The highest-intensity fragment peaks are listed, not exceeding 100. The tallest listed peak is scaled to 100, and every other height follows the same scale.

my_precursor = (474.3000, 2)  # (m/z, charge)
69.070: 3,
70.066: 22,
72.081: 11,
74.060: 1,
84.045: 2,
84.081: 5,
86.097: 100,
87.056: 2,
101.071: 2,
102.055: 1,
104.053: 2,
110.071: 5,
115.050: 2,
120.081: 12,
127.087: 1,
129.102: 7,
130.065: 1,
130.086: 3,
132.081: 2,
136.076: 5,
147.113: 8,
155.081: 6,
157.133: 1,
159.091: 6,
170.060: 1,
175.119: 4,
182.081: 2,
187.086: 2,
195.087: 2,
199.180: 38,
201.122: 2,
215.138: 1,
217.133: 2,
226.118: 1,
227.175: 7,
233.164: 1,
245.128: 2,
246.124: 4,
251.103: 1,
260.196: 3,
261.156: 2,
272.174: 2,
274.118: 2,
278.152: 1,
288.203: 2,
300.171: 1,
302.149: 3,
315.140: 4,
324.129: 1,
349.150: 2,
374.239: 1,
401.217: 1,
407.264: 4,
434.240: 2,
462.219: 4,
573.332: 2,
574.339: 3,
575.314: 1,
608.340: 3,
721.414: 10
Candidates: {"LIISNFLK": 0.50, "LLISNFIK": 0.50}
Precursor neutral mass: 946.585 Da
Marked peaks under the best match: 147.113 [y1], 260.196 [y2], 407.264 [y3], 261.156 [y4++], 608.340 [y5], 227.175 [b2], 129.102 [y1-H2O], 130.086 [y1-NH3], 199.180 [a2], 201.122 [internal IS], 349.150 [internal SNF], 84.081 [immonium K-NH3], 86.097 [immonium L/I], 87.056 [immonium N], 120.081 [immonium F]

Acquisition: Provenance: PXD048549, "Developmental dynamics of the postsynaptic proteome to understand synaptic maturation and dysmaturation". Species listed for the study: Callithrix jacchus and Mus musculus. Sample conditions: health: normal; time: adult; extract: postsynaptic density fraction. Protein cleavage by trypsin. Spectra were recorded on Q Exactive HF-X using HCD fragmentation.